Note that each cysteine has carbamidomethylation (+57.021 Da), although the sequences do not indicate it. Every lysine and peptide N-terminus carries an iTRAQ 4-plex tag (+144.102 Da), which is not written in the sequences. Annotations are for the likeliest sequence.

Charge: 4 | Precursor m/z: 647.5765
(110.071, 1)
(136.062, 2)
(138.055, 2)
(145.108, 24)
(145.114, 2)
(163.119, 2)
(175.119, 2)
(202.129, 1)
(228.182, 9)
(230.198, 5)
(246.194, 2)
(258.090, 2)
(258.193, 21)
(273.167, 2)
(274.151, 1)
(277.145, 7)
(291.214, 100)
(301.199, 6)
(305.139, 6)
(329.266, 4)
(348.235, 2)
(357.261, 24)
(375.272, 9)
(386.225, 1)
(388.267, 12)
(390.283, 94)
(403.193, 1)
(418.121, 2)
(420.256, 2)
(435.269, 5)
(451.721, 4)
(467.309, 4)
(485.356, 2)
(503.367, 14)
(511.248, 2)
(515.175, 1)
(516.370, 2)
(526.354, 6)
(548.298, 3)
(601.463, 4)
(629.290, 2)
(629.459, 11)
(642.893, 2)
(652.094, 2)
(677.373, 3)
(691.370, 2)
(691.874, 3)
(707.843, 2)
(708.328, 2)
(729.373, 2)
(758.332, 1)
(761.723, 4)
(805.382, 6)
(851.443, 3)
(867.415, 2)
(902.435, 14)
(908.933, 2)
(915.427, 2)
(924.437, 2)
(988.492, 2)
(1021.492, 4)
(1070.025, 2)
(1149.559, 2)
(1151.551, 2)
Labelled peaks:
y_1	291.214
tag ion	145.108
y_6	902.435
y_2	388.267
a_1	277.145
b_1	305.139
y_5	805.382
internal-PPK	467.309
y_15^3+	761.723
y_6^2+	451.721
y_3	548.298
internal-PCCPQK	915.427
y_4	708.328
y_14^3+	729.373
y_12^2+	908.933
internal-PCC	418.121
b_4^2+	386.225
internal-PCCP	515.175
y_5^2+	403.193
Proposed peptide: CPPKPCCPQKPPCCPK, 99%
Modified residues: only the fixed ones
Molecular formula: C99[13C]12H183N29[15N]4O27S5
Theoretical neutral mass: 2586.2849 Da
Mass error: -3.1 ppm
Matched intensity: 42%
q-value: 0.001
Source protein: Sperm mitochondrial-associated cysteine-rich protein (Smcp, P15265)
Position in protein: 21-36
Cleavage: one end was not made by the enzyme
Residues the ladder does not order: P3-K4, P5-K10

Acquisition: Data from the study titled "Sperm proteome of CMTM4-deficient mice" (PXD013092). Source organism: Mus musculus. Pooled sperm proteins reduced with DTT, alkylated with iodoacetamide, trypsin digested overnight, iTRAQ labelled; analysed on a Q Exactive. Sample details: material: sperm; itraq mix: Cmtm4 knockout and wild type. Enzymatic digestion was performed using trypsin. MS/MS acquired on Q Exactive.